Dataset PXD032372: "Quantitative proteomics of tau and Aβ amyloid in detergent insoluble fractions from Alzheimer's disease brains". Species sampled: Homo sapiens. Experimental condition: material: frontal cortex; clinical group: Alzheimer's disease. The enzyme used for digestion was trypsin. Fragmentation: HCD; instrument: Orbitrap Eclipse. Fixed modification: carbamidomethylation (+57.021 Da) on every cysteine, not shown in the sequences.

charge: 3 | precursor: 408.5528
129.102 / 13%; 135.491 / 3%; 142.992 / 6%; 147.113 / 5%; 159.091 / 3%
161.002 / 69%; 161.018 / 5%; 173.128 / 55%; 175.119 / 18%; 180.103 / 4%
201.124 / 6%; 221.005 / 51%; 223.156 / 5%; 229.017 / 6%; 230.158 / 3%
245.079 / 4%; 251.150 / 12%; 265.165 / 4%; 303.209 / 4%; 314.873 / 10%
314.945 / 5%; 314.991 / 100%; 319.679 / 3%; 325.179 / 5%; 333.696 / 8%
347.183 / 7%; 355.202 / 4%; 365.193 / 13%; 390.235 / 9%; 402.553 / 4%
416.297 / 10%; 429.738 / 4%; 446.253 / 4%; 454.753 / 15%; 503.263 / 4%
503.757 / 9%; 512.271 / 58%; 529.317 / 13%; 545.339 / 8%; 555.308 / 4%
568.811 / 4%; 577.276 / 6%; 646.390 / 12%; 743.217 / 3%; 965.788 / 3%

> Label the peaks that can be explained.
y1 +R (175.119) | y4 +PTR (529.317) | y4(2+) (265.165) | y5(2+) +H (333.696) | y6(2+) +I (390.235) | y7(2+) +E (454.753) | y8(2+) +D (512.271) | y9(2+) +L (568.811) | b2 +SL (201.124) | y5-NH3(2+) (325.179) | y8-H2O(2+) (503.263) | y8-NH3(2+) (503.757) | a2 (173.128) | precursor-H2O(3+) (402.553)

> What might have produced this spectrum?
1) SLDEIHPTRR [0.99]
Likely interfering peptide: HLNPDTELKR (3+), giving b2 (251.150) | b3 (365.193) | y3 (416.297) | y4 (545.339) | b5 (577.276) | y5 (646.390)